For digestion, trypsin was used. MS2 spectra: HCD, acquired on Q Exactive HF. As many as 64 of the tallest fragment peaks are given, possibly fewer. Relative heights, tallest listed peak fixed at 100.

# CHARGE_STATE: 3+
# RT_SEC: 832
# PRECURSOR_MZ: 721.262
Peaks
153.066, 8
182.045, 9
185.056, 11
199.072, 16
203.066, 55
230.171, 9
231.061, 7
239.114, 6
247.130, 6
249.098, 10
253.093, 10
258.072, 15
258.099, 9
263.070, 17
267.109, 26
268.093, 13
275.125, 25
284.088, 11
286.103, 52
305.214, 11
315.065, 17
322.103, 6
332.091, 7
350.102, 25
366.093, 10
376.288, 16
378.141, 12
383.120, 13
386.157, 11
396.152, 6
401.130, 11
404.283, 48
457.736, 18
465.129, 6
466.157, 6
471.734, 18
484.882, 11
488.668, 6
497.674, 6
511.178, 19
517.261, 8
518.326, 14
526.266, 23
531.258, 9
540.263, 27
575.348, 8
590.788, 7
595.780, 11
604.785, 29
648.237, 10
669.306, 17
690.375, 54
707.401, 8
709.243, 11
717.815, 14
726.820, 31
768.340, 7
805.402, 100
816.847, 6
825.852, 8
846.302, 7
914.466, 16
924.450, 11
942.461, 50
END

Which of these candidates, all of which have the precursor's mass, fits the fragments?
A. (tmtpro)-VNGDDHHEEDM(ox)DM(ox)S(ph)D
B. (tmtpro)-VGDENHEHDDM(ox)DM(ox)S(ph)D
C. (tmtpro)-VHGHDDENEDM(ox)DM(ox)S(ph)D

It is A, (tmtpro)-VNGDDHHEEDM(ox)DM(ox)S(ph)D. Matched b and y ions: 11 for A, 3 for B and 4 for C.

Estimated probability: 0.99
Marked peaks: 404.283 [b1]; 518.326 [b2]; 575.348 [b3]; 690.375 [b4]; 805.402 [b5]; 942.461 [b6]; 471.734 [b6(2+)]; 540.263 [b7(2+)]; 604.785 [b8(2+)]; 669.306 [b9(2+)]; 726.820 [b10(2+)]; 203.066 [y2-H3PO4]; 350.102 [y3-H3PO4]; 465.129 [y4-H3PO4]; 924.450 [b6-H2O]; 531.258 [b7-H2O(2+)]; 595.780 [b8-H2O(2+)]; 717.815 [b10-H2O(2+)]; 376.288 [a1]; 914.466 [a6]; 231.061 [DD internal]; 239.114 [HE-CO internal]; 247.130 [HH-CO internal]; 249.098 [HE-H2O internal]; 253.093 [DH internal]; 263.070 [DM(ox) internal]; 267.109 [HE internal]; 275.125 [HH internal]; 378.141 [HEE-H2O internal]; 396.152 [HEE internal]; 511.178 [HEED internal]; 305.214 [cleaved tag]